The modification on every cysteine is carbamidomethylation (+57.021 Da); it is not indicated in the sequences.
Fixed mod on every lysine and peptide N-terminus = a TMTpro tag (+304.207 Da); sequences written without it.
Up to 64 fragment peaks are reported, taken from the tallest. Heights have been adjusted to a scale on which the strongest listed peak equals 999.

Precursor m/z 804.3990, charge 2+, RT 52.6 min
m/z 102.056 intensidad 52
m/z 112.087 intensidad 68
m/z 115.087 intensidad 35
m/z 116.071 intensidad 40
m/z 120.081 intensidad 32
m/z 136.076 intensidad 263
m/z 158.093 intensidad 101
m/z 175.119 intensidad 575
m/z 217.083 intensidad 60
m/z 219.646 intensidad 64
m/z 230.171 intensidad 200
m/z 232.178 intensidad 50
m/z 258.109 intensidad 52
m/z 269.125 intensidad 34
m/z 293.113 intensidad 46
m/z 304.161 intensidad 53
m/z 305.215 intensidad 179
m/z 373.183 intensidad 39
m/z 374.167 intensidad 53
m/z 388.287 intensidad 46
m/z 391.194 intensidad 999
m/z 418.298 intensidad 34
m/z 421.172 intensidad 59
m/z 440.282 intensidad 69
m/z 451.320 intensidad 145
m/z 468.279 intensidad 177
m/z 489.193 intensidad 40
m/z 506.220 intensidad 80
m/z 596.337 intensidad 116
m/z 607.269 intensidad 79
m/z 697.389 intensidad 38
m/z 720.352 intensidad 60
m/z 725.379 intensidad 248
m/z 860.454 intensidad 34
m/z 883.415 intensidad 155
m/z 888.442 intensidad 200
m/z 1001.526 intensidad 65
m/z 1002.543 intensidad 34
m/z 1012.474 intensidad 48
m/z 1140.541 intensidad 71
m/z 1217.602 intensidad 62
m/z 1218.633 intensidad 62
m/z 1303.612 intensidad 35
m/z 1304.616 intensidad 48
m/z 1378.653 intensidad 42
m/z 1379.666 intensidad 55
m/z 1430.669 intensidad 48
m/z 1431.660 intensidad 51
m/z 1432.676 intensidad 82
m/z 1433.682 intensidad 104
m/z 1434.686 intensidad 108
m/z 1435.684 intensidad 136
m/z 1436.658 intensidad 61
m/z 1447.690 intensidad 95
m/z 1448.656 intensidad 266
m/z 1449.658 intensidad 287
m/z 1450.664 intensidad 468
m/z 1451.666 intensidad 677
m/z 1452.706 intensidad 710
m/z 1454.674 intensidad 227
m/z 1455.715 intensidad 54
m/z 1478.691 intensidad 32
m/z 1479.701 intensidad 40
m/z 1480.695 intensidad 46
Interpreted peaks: 175.119 -> y1 +R, 304.161 -> y2 +E, 391.194 -> y3 +S, 506.220 -> y4 +D, 607.269 -> y5 +T, 720.352 -> y6 +I, 883.415 -> y7 +Y, 468.279 -> b1 +Y, 596.337 -> b2 +Q, 725.379 -> b3 +E, 888.442 -> b4 +Y, 1001.526 -> b5 +I, 1217.602 -> b7 +TD, 1433.682 -> b9 +SE, 158.093 -> y1-NH3, 373.183 -> y3-H2O, 374.167 -> y3-NH3, 489.193 -> y4-NH3, 440.282 -> a1, 697.389 -> a3, 217.083 -> internal-TD, 258.109 -> internal-QE, 293.113 -> internal-EY, 421.172 -> internal-QEY, 102.056 -> Imm-E, 112.087 -> Imm-R-NH3, 136.076 -> Imm-Y, 305.215 -> intact tag, 1434.686 -> b9 iso1, 1435.684 -> b9 iso2
Proposed peptide: YQEYITDSER - confident, 99%
Monoisotopic mass: 1606.7800 Da
Explained intensity: 51%
Bond coverage: 9 of 9
Precursor neutral mass: 1606.783 Da
Stretches of unproven order: none

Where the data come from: The biological material was derived from Arabidopsis thaliana. Experimental condition: material: seedlings; medium: MS solid medium. Digestion of the proteins employed trypsin. The peptide ions were fragmented by HCD; the mass spectrometer was Q Exactive HF.